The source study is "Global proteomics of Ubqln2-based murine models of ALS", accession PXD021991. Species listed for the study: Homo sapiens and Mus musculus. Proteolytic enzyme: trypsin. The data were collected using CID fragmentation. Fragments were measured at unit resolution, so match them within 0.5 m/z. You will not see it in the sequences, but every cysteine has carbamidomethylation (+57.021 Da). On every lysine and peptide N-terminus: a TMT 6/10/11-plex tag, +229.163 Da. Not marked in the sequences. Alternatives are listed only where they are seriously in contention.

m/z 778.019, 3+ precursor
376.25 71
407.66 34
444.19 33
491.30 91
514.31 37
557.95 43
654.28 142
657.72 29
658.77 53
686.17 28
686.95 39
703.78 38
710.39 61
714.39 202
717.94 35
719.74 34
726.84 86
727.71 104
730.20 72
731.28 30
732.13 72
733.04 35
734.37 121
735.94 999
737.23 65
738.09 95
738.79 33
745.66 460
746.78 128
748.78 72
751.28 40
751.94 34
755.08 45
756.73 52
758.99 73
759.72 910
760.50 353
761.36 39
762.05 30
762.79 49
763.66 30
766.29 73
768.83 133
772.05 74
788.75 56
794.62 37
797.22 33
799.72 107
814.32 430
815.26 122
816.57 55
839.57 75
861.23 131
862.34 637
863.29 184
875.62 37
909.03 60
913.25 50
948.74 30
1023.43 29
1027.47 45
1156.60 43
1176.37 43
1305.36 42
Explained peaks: y1 (376.25); y4^2 (407.66); y2 (491.30); y3 (654.28); y8^2 (658.77); b10^2 (710.39); y10-18^2 (726.84); b4 (734.37); y10^2 (735.94); b11^2 (759.72); y11^2 (799.72); y4 (814.32); y4+i (815.26); b5 (862.34); b5+i (863.29); y6 (1027.47); y7 (1156.60); b8 (1176.37)
Call: CN(deam)TQQPGCENVCYDK [0.55]; CNTQ(deam)QPGCENVCYDK [0.40]
Measured neutral mass: 2331.035 Da